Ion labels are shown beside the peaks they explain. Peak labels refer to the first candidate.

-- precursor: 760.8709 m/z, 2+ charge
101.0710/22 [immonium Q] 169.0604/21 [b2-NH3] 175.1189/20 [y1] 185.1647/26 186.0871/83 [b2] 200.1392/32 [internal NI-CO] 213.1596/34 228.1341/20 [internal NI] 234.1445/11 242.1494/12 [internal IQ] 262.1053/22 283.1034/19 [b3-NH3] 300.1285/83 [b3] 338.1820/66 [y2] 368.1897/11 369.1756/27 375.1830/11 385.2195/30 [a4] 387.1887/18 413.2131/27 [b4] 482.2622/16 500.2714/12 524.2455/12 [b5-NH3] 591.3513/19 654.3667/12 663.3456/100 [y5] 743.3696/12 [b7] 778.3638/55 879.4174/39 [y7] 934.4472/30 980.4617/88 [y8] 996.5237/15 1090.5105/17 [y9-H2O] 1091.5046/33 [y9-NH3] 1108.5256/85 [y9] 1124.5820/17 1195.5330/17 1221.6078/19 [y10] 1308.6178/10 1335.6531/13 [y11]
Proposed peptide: GQNIQTTDPIDYR [99%]
Modifications: none
Formula: C64H101N19O24
Theoretical neutral mass: 1519.7267 Da
Mass error: +0.4 ppm
Bond coverage: 9 of 12
Measured neutral mass: 1519.727 Da
Residues the ladder does not order: G1-Q2, P9-D11

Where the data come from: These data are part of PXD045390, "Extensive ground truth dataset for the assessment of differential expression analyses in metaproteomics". Digestion was done with trypsin. The mass spectrometer used was Orbitrap Exploris 480, with HCD as the fragmentation method.